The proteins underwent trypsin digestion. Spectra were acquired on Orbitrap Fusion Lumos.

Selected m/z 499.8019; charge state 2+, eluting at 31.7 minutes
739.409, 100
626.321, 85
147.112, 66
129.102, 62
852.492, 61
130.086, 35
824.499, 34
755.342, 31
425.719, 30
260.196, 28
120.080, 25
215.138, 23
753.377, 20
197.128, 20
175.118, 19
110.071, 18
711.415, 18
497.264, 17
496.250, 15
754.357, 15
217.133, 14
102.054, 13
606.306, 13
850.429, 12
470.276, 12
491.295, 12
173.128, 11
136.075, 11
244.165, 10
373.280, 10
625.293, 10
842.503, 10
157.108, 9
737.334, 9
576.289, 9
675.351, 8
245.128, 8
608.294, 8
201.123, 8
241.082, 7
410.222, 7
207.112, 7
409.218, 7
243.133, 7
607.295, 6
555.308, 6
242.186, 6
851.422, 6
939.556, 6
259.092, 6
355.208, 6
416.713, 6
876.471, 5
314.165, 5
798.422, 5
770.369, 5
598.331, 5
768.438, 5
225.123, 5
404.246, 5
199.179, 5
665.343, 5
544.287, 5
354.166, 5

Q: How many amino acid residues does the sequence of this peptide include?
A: 9 residues.

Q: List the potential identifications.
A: RPTAAELLK
Probability: 0.99
Other possibilities: none found

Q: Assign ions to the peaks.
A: imm E at 102.054, y1-H2O at 129.102, y1-NH3 at 130.086, y1 at 147.112, internal EL-CO at 215.138, internal EL-H2O at 225.123, y2-H2O at 242.186, internal EL at 243.133, y2 at 260.196, b3 at 355.208, y3 at 373.280, b4-NH3 at 409.218, a6 at 598.331, b6 at 626.321, a7 at 711.415, b7 at 739.409, a8 at 824.499, y8 at 842.503, b8 at 852.492

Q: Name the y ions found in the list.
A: y1, y2, y3 and y8.

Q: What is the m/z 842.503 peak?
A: Peak at m/z 842.503, assigned y8: the last 8 residues (PTAAELLK), charge 1+.

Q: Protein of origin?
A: STE20/SPS1-related proline-alanine-rich protein kinase (STK39, Q9UEW8), residues 325 to 333.

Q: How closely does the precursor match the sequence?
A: Theory gives m/z 499.8033; the error is then -2.8 ppm.